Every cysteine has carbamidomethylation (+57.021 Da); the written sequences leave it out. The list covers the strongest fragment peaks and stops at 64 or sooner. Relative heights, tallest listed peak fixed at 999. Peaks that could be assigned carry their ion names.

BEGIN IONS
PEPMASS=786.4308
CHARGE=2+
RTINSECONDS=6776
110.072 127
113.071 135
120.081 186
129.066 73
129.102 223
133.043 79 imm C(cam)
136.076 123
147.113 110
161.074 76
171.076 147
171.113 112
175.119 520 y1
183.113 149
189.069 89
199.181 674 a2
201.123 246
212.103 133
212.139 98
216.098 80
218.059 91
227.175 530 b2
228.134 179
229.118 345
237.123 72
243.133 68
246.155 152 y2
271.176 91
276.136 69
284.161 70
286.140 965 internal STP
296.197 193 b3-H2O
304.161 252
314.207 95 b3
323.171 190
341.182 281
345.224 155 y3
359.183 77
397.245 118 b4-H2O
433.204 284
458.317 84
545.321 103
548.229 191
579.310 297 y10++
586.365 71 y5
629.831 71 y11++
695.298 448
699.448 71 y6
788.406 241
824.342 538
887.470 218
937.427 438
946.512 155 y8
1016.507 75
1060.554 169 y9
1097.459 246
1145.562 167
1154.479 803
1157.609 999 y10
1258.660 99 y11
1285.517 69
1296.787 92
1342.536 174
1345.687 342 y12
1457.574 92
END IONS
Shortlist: {"ILSTPNCSLQIVAR": "99%"}
PTMs: only the fixed ones
Chemical formula: C67H118N20O21S
Error: -1.9 ppm
Neutral mass: 1570.847 Da

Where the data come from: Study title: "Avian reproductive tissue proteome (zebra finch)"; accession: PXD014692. The sample originates from Taeniopygia guttata. Recorded for this sample: run type: fraction series; extract: RIPA buffer protein extract, SDS-PAGE in-gel tryptic digest. Proteins were digested with trypsin. Run on Q Exactive, fragmented with HCD.